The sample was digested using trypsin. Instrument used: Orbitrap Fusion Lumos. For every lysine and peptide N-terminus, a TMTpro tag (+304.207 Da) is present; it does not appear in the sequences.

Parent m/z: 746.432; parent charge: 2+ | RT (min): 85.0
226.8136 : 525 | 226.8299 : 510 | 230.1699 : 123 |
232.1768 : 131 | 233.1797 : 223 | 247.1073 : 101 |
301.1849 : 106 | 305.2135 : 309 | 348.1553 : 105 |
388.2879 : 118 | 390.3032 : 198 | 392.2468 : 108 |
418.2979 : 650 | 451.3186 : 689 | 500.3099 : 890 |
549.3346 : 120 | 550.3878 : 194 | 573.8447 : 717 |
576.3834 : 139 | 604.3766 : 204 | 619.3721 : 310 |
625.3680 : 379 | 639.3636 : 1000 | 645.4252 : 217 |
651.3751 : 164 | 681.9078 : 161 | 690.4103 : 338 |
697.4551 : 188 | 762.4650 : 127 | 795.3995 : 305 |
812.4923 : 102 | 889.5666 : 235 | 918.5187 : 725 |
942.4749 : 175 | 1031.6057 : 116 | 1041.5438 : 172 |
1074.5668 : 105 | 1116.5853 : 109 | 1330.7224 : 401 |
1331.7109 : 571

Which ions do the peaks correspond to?
305.2135: cleaved tag; 390.3032: a1; 418.2979: b1; 451.3186: y1; 549.3346: b2; 550.3878: y2; 697.4551: y3; 795.3995: b4; 812.4923: y4; 942.4749: b5; 1041.5438: b6; 1074.5668: y6

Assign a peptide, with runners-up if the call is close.
* LMMDFVK (near certain)

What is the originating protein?
Uncharacterized protein (Bd0382, Q6MQS8), residues 144 to 150.

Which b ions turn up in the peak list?
b1, b2, b4, b5 and b6.